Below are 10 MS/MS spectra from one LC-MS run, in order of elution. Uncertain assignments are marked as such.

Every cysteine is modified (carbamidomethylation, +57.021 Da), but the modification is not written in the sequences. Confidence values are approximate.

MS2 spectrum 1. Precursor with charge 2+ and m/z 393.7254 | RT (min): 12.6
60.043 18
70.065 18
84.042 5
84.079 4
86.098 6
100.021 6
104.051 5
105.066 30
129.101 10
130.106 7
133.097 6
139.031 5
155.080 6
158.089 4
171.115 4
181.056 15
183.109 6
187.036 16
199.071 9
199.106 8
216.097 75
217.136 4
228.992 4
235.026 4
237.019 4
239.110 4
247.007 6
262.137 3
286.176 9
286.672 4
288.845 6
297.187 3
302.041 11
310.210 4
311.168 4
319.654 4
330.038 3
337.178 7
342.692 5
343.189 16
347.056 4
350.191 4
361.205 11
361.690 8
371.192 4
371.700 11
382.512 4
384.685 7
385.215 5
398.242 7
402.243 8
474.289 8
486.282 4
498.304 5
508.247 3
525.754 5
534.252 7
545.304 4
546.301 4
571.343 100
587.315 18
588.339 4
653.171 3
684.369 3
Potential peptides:
1) SQPLVDK (30%)
Identified fragments:
60.043 18 a1
70.065 18 imm. P
84.042 5 ?
84.079 4 imm. K-NH3
86.098 6 imm. L/I
100.021 6 ?
104.051 5 ?
105.066 30 ?
129.101 10 y1-H2O
130.106 7 ?
133.097 6 ?
139.031 5 ?
155.080 6 ?
158.089 4 ?
171.115 4 ?
181.056 15 ?
183.109 6 ?
187.036 16 ?
199.071 9 b2-NH3
199.106 8 ?
216.097 75 b2
217.136 4 ?
228.992 4 ?
235.026 4 ?
237.019 4 ?
239.110 4 ?
247.007 6 ?
262.137 3 y2
286.176 9 y5^2
286.672 4 ?
288.845 6 ?
297.187 3 ?
302.041 11 ?
310.210 4 int. PLV
311.168 4 ?
319.654 4 ?
330.038 3 ?
337.178 7 ?
342.692 5 ?
343.189 16 y3-H2O
347.056 4 ?
350.191 4 ?
361.205 11 y3
361.690 8 ?
371.192 4 ?
371.700 11 ?
382.512 4 ?
384.685 7 ?
385.215 5 ?
398.242 7 ?
402.243 8 ?
474.289 8 y4
486.282 4 ?
498.304 5 ?
508.247 3 ?
525.754 5 ?
534.252 7 ?
545.304 4 ?
546.301 4 ?
571.343 100 y5
587.315 18 ?
588.339 4 ?
653.171 3 ?
684.369 3 ?

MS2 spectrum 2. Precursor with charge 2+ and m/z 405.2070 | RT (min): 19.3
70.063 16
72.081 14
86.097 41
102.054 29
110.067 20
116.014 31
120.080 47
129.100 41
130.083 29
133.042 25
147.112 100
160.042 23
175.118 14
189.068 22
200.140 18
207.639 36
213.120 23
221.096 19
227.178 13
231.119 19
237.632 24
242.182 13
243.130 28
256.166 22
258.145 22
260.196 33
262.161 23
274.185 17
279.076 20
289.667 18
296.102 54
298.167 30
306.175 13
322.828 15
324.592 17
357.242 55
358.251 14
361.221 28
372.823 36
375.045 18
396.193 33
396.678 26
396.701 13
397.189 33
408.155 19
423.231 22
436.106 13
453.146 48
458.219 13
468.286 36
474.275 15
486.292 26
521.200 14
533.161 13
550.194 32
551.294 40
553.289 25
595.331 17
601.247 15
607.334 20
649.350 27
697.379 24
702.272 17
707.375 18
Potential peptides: no reliable match

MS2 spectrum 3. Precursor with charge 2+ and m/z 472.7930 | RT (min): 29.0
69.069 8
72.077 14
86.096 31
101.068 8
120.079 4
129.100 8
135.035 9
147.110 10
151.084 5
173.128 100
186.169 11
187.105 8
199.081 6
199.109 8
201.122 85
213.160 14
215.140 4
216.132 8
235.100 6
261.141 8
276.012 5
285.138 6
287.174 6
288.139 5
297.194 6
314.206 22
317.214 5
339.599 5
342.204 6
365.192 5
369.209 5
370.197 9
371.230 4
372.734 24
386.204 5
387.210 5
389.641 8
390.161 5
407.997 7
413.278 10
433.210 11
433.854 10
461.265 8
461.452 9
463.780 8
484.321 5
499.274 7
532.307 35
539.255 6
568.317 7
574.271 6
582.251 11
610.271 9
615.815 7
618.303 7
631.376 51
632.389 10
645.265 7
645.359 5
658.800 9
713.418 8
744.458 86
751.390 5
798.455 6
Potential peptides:
1) TVIVASGAVK (99%)
Identified fragments:
69.069 8 ?
72.077 14 ?
86.096 31 imm. L/I
101.068 8 ?
120.079 4 ?
129.100 8 y1-H2O
135.035 9 ?
147.110 10 y1
151.084 5 ?
173.128 100 a2
186.169 11 ?
187.105 8 ?
199.081 6 ?
199.109 8 ?
201.122 85 b2
213.160 14 int. VI
215.140 4 ?
216.132 8 ?
235.100 6 ?
261.141 8 ?
276.012 5 ?
285.138 6 ?
287.174 6 ?
288.139 5 ?
297.194 6 ?
314.206 22 b3
317.214 5 y3
339.599 5 ?
342.204 6 ?
365.192 5 ?
369.209 5 ?
370.197 9 ?
371.230 4 int. IVAS
372.734 24 y8^2
386.204 5 ?
387.210 5 ?
389.641 8 ?
390.161 5 ?
407.997 7 ?
413.278 10 b4
433.210 11 ?
433.854 10 ?
461.265 8 y5
461.452 9 ?
463.780 8 prec-H2O^2
484.321 5 b5
499.274 7 ?
532.307 35 y6
539.255 6 ?
568.317 7 ?
574.271 6 ?
582.251 11 ?
610.271 9 ?
615.815 7 ?
618.303 7 ?
631.376 51 y7
632.389 10 ?
645.265 7 ?
645.359 5 ?
658.800 9 ?
713.418 8 ?
744.458 86 y8
751.390 5 ?
798.455 6 ?

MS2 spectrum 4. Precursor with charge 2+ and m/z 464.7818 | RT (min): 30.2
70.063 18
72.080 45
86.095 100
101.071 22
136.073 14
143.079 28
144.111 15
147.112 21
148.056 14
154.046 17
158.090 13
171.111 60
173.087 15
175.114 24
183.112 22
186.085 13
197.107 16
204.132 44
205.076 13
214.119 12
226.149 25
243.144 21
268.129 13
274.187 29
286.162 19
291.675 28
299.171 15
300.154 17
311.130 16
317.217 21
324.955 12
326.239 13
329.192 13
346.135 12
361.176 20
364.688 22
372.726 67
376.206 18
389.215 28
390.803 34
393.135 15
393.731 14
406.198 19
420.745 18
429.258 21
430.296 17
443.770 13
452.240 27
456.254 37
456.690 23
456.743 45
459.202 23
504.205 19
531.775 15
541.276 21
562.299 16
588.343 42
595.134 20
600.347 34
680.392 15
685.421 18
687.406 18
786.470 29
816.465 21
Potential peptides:
1) AAEQVILGK (90%)
Identified fragments:
70.063 18 ?
72.080 45 imm. V
86.095 100 imm. L/I
101.071 22 imm. Q
136.073 14 ?
143.079 28 b2
144.111 15 ?
147.112 21 y1
148.056 14 ?
154.046 17 ?
158.090 13 ?
171.111 60 ?
173.087 15 ?
175.114 24 ?
183.112 22 ?
186.085 13 ?
197.107 16 ?
204.132 44 y2
205.076 13 ?
214.119 12 ?
226.149 25 ?
243.144 21 ?
268.129 13 ?
274.187 29 ?
286.162 19 ?
291.675 28 ?
299.171 15 ?
300.154 17 ?
311.130 16 ?
317.217 21 y3
324.955 12 ?
326.239 13 ?
329.192 13 ?
346.135 12 ?
361.176 20 ?
364.688 22 ?
372.726 67 ?
376.206 18 ?
389.215 28 ?
390.803 34 ?
393.135 15 ?
393.731 14 ?
406.198 19 ?
420.745 18 y8-NH3^2
429.258 21 y8^2
430.296 17 y4
443.770 13 ?
452.240 27 ?
456.254 37 ?
456.690 23 ?
456.743 45 ?
459.202 23 ?
504.205 19 ?
531.775 15 ?
541.276 21 ?
562.299 16 ?
588.343 42 ?
595.134 20 ?
600.347 34 ?
680.392 15 ?
685.421 18 ?
687.406 18 ?
786.470 29 y7
816.465 21 ?

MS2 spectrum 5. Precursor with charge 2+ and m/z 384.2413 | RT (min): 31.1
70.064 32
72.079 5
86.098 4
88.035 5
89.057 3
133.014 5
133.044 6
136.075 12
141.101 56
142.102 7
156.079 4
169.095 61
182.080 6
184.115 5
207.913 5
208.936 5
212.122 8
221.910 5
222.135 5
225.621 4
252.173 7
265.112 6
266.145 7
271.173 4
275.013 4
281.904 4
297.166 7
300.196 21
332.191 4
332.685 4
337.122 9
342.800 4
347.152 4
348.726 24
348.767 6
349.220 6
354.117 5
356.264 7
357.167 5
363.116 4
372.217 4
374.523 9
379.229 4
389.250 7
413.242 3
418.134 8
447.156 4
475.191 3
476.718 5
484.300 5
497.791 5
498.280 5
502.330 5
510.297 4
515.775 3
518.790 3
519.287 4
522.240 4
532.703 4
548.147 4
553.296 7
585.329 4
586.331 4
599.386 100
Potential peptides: none found

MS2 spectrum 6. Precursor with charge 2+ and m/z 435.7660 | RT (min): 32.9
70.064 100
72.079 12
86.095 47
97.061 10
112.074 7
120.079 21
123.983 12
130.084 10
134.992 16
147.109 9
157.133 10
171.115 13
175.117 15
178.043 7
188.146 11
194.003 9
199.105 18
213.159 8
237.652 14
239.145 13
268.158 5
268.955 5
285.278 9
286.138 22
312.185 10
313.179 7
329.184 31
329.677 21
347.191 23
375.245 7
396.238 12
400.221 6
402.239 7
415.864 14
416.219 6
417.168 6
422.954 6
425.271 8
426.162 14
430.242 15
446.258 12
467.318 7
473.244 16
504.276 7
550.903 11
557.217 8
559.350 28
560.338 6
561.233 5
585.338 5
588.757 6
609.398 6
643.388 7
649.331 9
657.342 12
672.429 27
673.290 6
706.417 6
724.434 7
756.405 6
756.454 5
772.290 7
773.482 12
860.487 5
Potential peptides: unknown

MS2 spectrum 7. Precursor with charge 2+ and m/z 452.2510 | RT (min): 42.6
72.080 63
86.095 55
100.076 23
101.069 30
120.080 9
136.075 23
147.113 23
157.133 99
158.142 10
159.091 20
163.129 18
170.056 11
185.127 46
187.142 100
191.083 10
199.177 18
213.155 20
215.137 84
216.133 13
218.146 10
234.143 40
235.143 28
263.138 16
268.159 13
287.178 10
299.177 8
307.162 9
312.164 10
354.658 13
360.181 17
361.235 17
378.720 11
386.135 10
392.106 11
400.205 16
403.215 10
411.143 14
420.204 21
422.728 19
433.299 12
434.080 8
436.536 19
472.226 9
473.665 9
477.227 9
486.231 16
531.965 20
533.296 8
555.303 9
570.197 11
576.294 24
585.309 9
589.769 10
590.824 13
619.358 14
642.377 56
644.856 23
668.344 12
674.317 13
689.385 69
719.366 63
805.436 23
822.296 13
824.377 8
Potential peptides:
1) AIWLADSK (75%)
Identified fragments:
72.080 63 ?
86.095 55 imm. L/I
100.076 23 ?
101.069 30 ?
120.080 9 ?
136.075 23 ?
147.113 23 y1
157.133 99 a2
158.142 10 ?
159.091 20 imm. W
163.129 18 ?
170.056 11 ?
185.127 46 b2
187.142 100 ?
191.083 10 ?
199.177 18 ?
213.155 20 ?
215.137 84 ?
216.133 13 y2-H2O
218.146 10 ?
234.143 40 y2
235.143 28 ?
263.138 16 ?
268.159 13 ?
287.178 10 ?
299.177 8 ?
307.162 9 ?
312.164 10 ?
354.658 13 ?
360.181 17 y6^2
361.235 17 ?
378.720 11 ?
386.135 10 ?
392.106 11 ?
400.205 16 ?
403.215 10 ?
411.143 14 ?
420.204 21 y4
422.728 19 ?
433.299 12 ?
434.080 8 ?
436.536 19 ?
472.226 9 ?
473.665 9 ?
477.227 9 ?
486.231 16 int. WLAD
531.965 20 ?
533.296 8 y5
555.303 9 ?
570.197 11 ?
576.294 24 ?
585.309 9 ?
589.769 10 ?
590.824 13 ?
619.358 14 ?
642.377 56 ?
644.856 23 ?
668.344 12 ?
674.317 13 ?
689.385 69 ?
719.366 63 y6
805.436 23 ?
822.296 13 ?
824.377 8 ?

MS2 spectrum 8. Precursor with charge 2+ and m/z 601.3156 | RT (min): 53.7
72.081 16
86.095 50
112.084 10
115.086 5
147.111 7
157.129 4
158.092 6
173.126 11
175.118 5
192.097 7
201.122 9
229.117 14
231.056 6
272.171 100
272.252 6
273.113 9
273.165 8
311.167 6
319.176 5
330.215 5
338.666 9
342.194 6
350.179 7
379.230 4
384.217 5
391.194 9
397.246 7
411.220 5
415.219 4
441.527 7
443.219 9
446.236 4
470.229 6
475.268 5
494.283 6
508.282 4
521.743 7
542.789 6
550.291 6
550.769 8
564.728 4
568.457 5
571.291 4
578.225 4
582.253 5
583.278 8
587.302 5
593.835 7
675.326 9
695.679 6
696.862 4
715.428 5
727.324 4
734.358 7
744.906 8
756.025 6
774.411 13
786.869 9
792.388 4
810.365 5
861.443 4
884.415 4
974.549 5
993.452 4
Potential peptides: no peptide assigned

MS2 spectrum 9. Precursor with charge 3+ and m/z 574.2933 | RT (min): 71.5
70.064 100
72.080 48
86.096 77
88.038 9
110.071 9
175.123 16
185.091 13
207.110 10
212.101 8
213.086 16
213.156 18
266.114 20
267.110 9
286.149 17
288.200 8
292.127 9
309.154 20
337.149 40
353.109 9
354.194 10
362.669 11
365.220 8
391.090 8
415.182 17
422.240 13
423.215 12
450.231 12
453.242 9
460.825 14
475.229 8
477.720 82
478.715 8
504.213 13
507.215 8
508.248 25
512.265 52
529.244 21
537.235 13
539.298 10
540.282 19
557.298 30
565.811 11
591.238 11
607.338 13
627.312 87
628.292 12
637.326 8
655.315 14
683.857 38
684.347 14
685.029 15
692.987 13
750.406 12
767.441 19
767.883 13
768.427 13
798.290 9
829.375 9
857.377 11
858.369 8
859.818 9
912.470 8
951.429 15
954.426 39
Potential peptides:
1) EGPALPVLDHMIEDGK (30%)
Identified fragments:
70.064 100 imm. P
72.080 48 imm. V
86.096 77 imm. L/I
88.038 9 imm. D
110.071 9 imm. H
175.123 16 ?
185.091 13 ?
207.110 10 ?
212.101 8 ?
213.086 16 ?
213.156 18 ?
266.114 20 b3-H2O
267.110 9 ?
286.149 17 ?
288.200 8 ?
292.127 9 ?
309.154 20 ?
337.149 40 b4-H2O
353.109 9 ?
354.194 10 ?
362.669 11 ?
365.220 8 ?
391.090 8 ?
415.182 17 ?
422.240 13 ?
423.215 12 ?
450.231 12 b5-H2O
453.242 9 ?
460.825 14 ?
475.229 8 ?
477.720 82 ?
478.715 8 ?
504.213 13 ?
507.215 8 ?
508.248 25 ?
512.265 52 y14^3
529.244 21 y9^2
537.235 13 ?
539.298 10 ?
540.282 19 ?
557.298 30 ?
565.811 11 ?
591.238 11 ?
607.338 13 ?
627.312 87 y11^2
628.292 12 ?
637.326 8 b12^2
655.315 14 ?
683.857 38 y12^2
684.347 14 ?
685.029 15 ?
692.987 13 ?
750.406 12 ?
767.441 19 ?
767.883 13 y14^2
768.427 13 ?
798.290 9 ?
829.375 9 y7
857.377 11 ?
858.369 8 ?
859.818 9 ?
912.470 8 ?
951.429 15 ?
954.426 39 ?

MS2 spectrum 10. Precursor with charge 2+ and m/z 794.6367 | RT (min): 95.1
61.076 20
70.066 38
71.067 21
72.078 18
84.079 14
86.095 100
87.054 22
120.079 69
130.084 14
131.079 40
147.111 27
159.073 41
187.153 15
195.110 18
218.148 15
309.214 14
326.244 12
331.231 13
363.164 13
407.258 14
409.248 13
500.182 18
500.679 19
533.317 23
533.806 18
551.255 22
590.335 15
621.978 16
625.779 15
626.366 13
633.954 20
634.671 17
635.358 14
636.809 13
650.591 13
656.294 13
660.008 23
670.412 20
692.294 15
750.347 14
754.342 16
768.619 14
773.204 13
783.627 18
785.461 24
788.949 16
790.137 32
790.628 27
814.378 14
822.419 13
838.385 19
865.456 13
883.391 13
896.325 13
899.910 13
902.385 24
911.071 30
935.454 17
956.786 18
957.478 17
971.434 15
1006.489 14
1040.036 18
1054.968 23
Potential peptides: no confident match

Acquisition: The sample originates from Morus alba. Enzyme: trypsin. Recorded with CID fragmentation (instrument: 6550 iFunnel Q-TOF LC/MS).